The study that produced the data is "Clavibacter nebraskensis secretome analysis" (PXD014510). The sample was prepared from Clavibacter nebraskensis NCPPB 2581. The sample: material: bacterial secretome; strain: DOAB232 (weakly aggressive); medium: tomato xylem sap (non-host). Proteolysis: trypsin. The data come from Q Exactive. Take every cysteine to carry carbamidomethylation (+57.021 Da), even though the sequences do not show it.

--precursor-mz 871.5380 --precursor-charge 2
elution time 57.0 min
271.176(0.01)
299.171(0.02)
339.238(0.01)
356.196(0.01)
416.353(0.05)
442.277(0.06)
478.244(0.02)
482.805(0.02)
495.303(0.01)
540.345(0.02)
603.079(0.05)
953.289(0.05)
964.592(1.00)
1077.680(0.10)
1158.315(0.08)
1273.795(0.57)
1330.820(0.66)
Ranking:
1) AGGILGPVLPQVVVPVAR (90%)
Modifications: none
Formula: C81H140N22O20
Theoretical neutral mass: 1741.0614 Da
Protein: L-glutamate gamma-semialdehyde dehydrogenase (putA, A0AAI8ZGG0)
Position in protein: 110-127
Fragment matches: y4+ = 442.28, y9+ = 964.59, y9++ = 482.81, y10+ = 1077.68, y12+ = 1273.80, y13+ = 1330.82, b4+ = 299.17, a4+ = 271.18